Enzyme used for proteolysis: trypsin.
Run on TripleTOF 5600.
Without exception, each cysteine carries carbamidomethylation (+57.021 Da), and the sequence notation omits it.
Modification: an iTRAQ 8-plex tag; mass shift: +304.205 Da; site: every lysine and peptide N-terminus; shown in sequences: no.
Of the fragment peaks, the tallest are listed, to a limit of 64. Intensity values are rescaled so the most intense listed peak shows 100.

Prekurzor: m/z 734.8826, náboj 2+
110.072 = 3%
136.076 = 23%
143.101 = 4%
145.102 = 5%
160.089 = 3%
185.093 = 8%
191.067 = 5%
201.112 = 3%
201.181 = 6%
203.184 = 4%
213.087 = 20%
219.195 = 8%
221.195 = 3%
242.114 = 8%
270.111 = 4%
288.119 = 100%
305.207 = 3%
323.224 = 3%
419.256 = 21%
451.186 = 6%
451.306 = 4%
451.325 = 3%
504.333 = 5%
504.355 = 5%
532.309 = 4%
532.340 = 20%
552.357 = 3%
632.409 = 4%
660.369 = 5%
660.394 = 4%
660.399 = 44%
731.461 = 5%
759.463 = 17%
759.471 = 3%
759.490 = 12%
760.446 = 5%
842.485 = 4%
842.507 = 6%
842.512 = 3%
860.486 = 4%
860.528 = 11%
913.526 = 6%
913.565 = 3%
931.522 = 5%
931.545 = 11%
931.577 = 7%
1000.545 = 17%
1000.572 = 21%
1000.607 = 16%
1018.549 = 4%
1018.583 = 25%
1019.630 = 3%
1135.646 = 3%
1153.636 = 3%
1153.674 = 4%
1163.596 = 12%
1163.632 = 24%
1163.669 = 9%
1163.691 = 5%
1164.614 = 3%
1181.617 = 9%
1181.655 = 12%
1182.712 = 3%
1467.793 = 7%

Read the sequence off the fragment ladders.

With a charge of 2+, the precursor at m/z 734.8826 amounts to 1467.751 Da as a neutral molecule.

y ladder, starting at 19.018 for water plus a proton, read from the C-terminus:
y2 191.067: +172.049 = possibly D + G
y3 288.119: +97.052 = P
y4 451.186: +163.067 = Y
Gap between the last y ion and the whole peptide (MH+): 1017.57 = residues left unassigned

The b-ion series, read from the N-terminus, with a start of 1.007 (one proton):
b1 419.256: +418.249 = N with the terminal +304.21
b2 532.340: +113.084 = L/I
b3 660.399: +128.059 = Q
b4 759.463: +99.064 = V
b5 860.528: +101.065 = T
b7 1018.583: +158.055 = possibly A + S, or G + T
b8 1181.655: +163.072 = Y
What is left from the last b ion to MH+ less water: 269.09 = residues left unassigned

What the steps support is NLQVT[158.055]YP[172.049]; they leave the rest open. Leu and Ile weigh the same, so both are written L.

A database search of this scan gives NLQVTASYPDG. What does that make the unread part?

Gap 158.055 -> AS (158.069)
Gap 172.049 -> DG (172.048)
Peptide mass: 1467.751 Da (calculated).

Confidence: near certain
Peak labels:
| m/z | ion |
|---|---|
| 288.12 | y3 |
| 660.40 | b3 |
| 1018.58 | b7 |
| 1163.63 | b8-H2O |
| 136.08 | Y immonium |
| 1000.57 | b7-H2O |
| 419.26 | b1 |
| 532.34 | b2 |
| 213.09 | int. PD |
| 759.46 | b4 |
| 1181.66 | b8 |
| 860.53 | b5 |
| 931.55 | b6 |
| 185.09 | int. PD-CO |
| 842.51 | b5-H2O |
| 451.19 | y4 |
| 913.53 | b6-H2O |
| 504.36 | a2 |
| 191.07 | y2 |
| 270.11 | y3-H2O |
| 632.41 | a3 |
| 1164.61 | b8-NH3 |